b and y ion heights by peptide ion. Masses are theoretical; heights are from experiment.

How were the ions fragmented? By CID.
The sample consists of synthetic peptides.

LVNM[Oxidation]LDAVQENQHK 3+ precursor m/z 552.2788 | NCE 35
213.160 5 b2
263.640 1 y4²⁺
284.172 1 y2
327.203 1 b3
328.162 1 y5²⁺
392.191 1 y6²⁺
412.230 1 y3
441.725 1 y7²⁺
474.238 1 b4
477.244 2 y8²⁺
526.273 1 y4
534.757 4 y9²⁺
587.322 1 b5
591.299 5 y10²⁺
655.316 1 y5
664.817 4 y11²⁺
702.349 1 b6
721.838 100 y12²⁺
754.862 1 b13²⁺
771.372 7 y13²⁺
773.386 2 b7
783.374 3 y6
872.455 1 b8
882.443 1 y7
953.480 1 y8
1000.513 1 b9
1068.507 1 y9
1129.556 1 b10
1181.591 1 y10
1328.626 1 y11
1371.657 1 b12

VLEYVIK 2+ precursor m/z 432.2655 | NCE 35
147.113 2 y1
213.160 27 b2
260.197 2 y2
326.189 1 y5²⁺
342.202 3 b3
359.265 1 y3
382.731 1 y6²⁺
505.266 1 b4
522.329 9 y4
604.334 2 b5
651.371 100 y5
717.418 3 b6
764.455 14 y6

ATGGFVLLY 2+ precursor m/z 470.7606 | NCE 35
173.092 3 b2
182.081 59 y1
230.114 2 b3
287.135 7 b4
295.165 94 y2
408.249 53 y3
434.203 30 b5
507.318 32 y4
533.272 57 b6
646.356 32 b7
654.386 2 y5
711.408 2 y6
759.440 100 b8
768.429 3 y7
869.477 1 y8

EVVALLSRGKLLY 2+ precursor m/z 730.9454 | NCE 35
229.118 7 b2
295.165 5 y2
328.187 6 b3
399.224 12 b4
408.249 4 y3
418.753 1 y7²⁺
463.277 2 b9²⁺
475.295 44 y8²⁺
512.308 23 b5
527.324 8 b10²⁺
531.837 5 y9²⁺
536.344 2 y4
567.356 15 y10²⁺
583.866 89 b11²⁺
593.366 11 y5
616.890 38 y11²⁺
625.392 25 b6
640.408 100 b12²⁺
666.424 5 y12²⁺
712.424 20 b7
749.467 8 y6
836.499 39 y7
868.525 23 b8
925.547 11 b9
949.583 39 y8
1053.641 56 b10
1062.667 22 y9
1133.704 16 y10
1166.726 13 b11
1232.772 5 y11
1279.810 1 b12
1331.841 1 y12

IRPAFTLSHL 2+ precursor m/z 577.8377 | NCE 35
269.161 14 y2
270.192 17 b2
356.193 12 y3
359.200 2 y6²⁺
367.245 2 b3
400.245 1 b7²⁺
438.282 4 b4
443.245 7 y8²⁺
443.761 7 b8²⁺
469.277 4 y4
521.296 100 y9²⁺
570.325 4 y5
585.351 4 b5
686.398 6 b6
717.393 3 y6
788.430 1 y7
799.482 24 b7
885.483 23 y8
886.515 58 b8
1023.573 4 b9
1041.584 1 y9

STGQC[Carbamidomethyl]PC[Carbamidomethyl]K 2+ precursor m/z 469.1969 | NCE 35
147.113 7 y1
189.087 25 b2
246.108 6 b3
307.143 4 y2
346.646 6 y5²⁺
374.167 15 b4
375.157 37 y6²⁺
404.196 39 y3
425.681 24 y7²⁺
534.198 13 b5
564.227 41 y4
631.250 2 b6
692.285 9 y5
749.307 100 y6
791.281 14 b7
850.355 1 y7

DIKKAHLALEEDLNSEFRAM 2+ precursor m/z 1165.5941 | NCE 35
357.213 1 b3
377.197 1 y3
485.308 3 b4
524.265 12 y4
556.345 8 b5
560.330 2 b10²⁺
606.272 2 y10²⁺
624.851 1 b11²⁺
653.308 2 y5
682.364 1 b12²⁺
693.404 5 b6
727.335 1 y12²⁺
738.906 2 b13²⁺
740.340 8 y6
762.854 3 y13²⁺
806.488 20 b7
819.396 1 y14²⁺
839.444 1 b15²⁺
854.383 9 y7
877.525 13 b8
887.925 4 y15²⁺
923.444 2 y16²⁺
967.467 51 y8
977.499 1 b17²⁺
987.491 25 y17²⁺
990.609 16 b9
1051.539 22 y18²⁺
1055.550 14 b18²⁺
1082.494 26 y9
1091.069 26 b19²⁺
1108.081 100 y19²⁺
1119.652 20 b10
1211.536 24 y10
1248.695 12 b11
1340.579 24 y11
1363.722 30 b12
1453.663 24 y12
1476.806 6 b13
1524.700 52 y13
1590.849 4 b14
1637.784 25 y14
1677.881 2 b15
1774.843 29 y15
1806.923 7 b16
1845.880 26 y16
1953.992 2 b17
1973.975 2 y17

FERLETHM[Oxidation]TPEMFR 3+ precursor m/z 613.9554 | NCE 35
175.119 2 y1
217.113 2 b3²⁺
227.118 2 y3²⁺
277.118 4 b2
322.187 4 y2
338.177 2 b5²⁺
340.165 9 y5²⁺
388.701 4 b6²⁺
433.219 7 b3
453.228 11 y3
457.230 65 b7²⁺
464.207 11 y7²⁺
530.748 81 b8²⁺
532.736 17 y8²⁺
546.303 7 b4
581.271 100 b9²⁺
582.270 27 y4
583.260 73 y9²⁺
629.798 3 b10²⁺
647.781 5 y10²⁺
675.346 56 b5
679.323 91 y5
694.319 14 b11²⁺
704.323 8 y11²⁺
759.839 9 b12²⁺
776.394 19 b6
780.371 61 y6
782.374 8 y12²⁺
833.374 14 b13²⁺
846.895 4 y13²⁺
913.453 31 b7
927.406 37 y7
1060.488 1 b8
1064.465 3 y8
1161.536 1 b9

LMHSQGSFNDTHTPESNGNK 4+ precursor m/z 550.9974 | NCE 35
235.115 1 b4²⁺
245.132 1 b2
260.130 1 y5²⁺
261.156 1 y2
299.144 1 b5²⁺
318.177 1 y3
324.651 1 y6²⁺
371.171 3 b7²⁺
373.177 2 y7²⁺
382.191 1 b3
400.514 1 y11³⁺
423.701 1 y8²⁺
438.529 2 y12³⁺
444.705 5 b8²⁺
452.531 1 b12³⁺
469.223 1 b4
486.214 5 b13³⁺
487.552 5 y13³⁺
492.231 2 y9²⁺
501.727 4 b9²⁺
516.562 2 y14³⁺
518.565 2 b14³⁺
519.252 4 y5
542.755 100 y10²⁺
559.240 3 b10²⁺
561.579 1 b15³⁺
578.256 1 y16³⁺
590.590 1 b16³⁺
597.281 1 b5
600.268 4 y11²⁺
607.266 1 y17³⁺
609.764 1 b11²⁺
628.604 1 b17³⁺
647.611 3 b18³⁺
648.295 15 y6
652.953 2 y18³⁺
654.303 2 b6
657.289 15 y12²⁺
685.626 1 b19³⁺
696.633 1 y19³⁺
728.817 1 b13²⁺
730.824 8 y13²⁺
741.335 5 b7
745.348 4 y7
774.340 1 y14²⁺
777.344 1 b14²⁺
802.850 1 y15²⁺
841.865 1 b15²⁺
846.395 1 y8
866.880 1 y16²⁺
885.381 1 b16²⁺
888.403 2 b8
970.913 1 b18²⁺
1002.446 1 b9
1044.445 1 y19²⁺
1218.521 1 b11

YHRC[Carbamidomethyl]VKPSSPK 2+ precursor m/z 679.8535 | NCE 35
244.166 4 y2
258.145 3 y5²⁺
301.130 1 b2
322.192 6 y6²⁺
331.198 1 y3
418.230 1 y4
457.231 1 b3
471.242 2 b7²⁺
515.282 4 y5
558.274 4 b9²⁺
598.322 100 y10²⁺
606.801 4 b10²⁺
617.261 2 b4
643.377 5 y6
716.330 2 b5
742.446 1 y7
844.425 1 b6
902.476 1 y8
941.477 1 b7
1028.509 1 b8
1058.578 1 y9
1115.542 5 b9
1195.636 1 y10
1212.594 6 b10

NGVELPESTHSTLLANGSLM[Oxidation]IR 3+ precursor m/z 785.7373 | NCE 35
271.140 11 b3
288.203 2 y2
318.181 1 y5²⁺
400.183 5 b4
403.713 1 y7²⁺
435.238 6 y3
439.232 1 y8²⁺
513.267 10 b5
548.323 8 y4
576.270 1 b11²⁺
610.320 1 b6
626.794 3 b12²⁺
635.354 11 y5
646.356 2 y12²⁺
683.336 14 b13²⁺
692.376 16 y6
739.878 29 b14²⁺
765.409 7 y14²⁺
775.396 30 b15²⁺
806.419 25 y7
826.394 1 b8
832.418 15 b16²⁺
860.929 9 b17²⁺
873.446 1 y16²⁺
877.456 16 y8
904.445 10 b18²⁺
921.973 69 y17²⁺
927.442 1 b9
960.987 7 b19²⁺
978.515 23 y18²⁺
990.540 6 y9
1034.504 35 b20²⁺
1043.036 100 y19²⁺
1064.501 1 b10
1091.046 11 b21²⁺
1092.570 7 y20²⁺
1103.624 2 y10
1151.533 1 b11
1252.580 2 b12
1365.664 2 b13
1478.749 1 b14
1549.786 1 b15